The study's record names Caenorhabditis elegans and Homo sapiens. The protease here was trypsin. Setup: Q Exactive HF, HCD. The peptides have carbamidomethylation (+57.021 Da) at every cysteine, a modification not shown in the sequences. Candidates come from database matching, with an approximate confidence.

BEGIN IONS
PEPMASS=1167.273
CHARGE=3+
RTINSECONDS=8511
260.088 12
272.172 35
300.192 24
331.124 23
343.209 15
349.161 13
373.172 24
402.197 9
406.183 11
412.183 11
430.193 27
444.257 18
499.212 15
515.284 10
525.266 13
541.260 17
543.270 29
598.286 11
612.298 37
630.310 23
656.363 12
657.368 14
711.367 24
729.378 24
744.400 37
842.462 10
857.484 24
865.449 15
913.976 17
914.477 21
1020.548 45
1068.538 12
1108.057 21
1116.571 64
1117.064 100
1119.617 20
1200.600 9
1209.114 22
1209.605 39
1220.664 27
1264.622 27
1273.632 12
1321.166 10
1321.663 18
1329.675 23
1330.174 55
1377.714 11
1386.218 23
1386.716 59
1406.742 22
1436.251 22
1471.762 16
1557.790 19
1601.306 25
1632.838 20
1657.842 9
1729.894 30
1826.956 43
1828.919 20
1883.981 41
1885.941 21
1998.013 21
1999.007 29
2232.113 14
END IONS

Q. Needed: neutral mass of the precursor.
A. It comes to 3498.797 Da, via (m/z − 1.00728) × 3.

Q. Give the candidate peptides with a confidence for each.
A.
1) SVLSGDAVILQGQPHNGPPPEWTVYLSNVTAPR - 99%

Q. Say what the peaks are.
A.
272.17 y2
343.21 y3
444.26 y4
657.37 y6
744.40 y7
857.48 y8
1020.55 y9
1119.62 y10
1220.66 y11
1406.74 y12
1632.84 y14
1729.89 y15
865.45 y15++
1826.96 y16
913.98 y16++
1883.98 y17
1998.01 y18
2232.11 y20
1116.57 y20++
1209.11 y22++
1329.68 y24++
1386.22 y25++
300.19 b3
630.31 b7
729.38 b8
842.46 b9
1108.06 y20-NH3++
1200.60 y22-NH3++
1264.62 y23-NH3++
1321.17 y24-NH3++
1377.71 y25-NH3++
541.26 b6-H2O
612.30 b7-H2O
711.37 b8-H2O
260.09 internal-SGD
331.12 internal-SGDA
349.16 internal-PHN
373.17 internal-LSGD
402.20 internal-SNVT
406.18 internal-PHNG
914.48 y16++ isotope
1117.06 y20++ isotope
1209.61 y22++ isotope
1321.66 y24-NH3++ isotope
1330.17 y24++ isotope
1386.72 y25++ isotope
1999.01 y18 isotope

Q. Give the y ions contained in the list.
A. y2, y3, y4, y6, y7, y8, y9, y10, y11, y12, y14, y15, y16, y17, y18, y20, y22, y24 and y25.

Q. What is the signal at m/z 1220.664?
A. The ion at m/z 1220.664 is y11, corresponding to the last 11 residues (TVYLSNVTAPR), charge 1+.

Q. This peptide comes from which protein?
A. Staphylococcal nuclease domain-containing protein 1 (tsn-1, Q19328, Caenorhabditis elegans), residues 30 to 62.